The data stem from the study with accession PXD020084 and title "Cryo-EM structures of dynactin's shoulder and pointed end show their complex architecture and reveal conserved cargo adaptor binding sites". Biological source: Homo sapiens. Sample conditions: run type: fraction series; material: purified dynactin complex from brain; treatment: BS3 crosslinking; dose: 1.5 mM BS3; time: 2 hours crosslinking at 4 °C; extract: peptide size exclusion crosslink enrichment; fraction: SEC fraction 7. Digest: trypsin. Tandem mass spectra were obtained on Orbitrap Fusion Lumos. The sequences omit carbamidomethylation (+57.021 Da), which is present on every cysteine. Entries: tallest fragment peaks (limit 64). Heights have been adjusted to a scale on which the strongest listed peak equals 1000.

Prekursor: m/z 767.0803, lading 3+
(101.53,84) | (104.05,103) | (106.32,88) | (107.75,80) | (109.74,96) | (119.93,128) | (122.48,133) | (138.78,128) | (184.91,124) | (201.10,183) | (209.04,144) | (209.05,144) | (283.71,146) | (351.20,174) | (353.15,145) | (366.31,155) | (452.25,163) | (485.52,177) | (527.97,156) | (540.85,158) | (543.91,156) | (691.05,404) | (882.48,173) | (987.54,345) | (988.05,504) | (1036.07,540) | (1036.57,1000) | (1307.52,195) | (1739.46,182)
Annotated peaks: 1036.57 (y20(2+)+i), 1036.07 (y20(2+)), 988.05 (y19(2+)+i), 691.05 (y20(3+)), 987.54 (y19(2+)), 201.10 (a2), 351.20 (y3), 882.48 (b17(2+)), 104.05 (immonium M)
Best candidate: MPPPLPTRVDFSLAGALNAGFK, uncertain
Precursor neutral mass: 2298.219 Da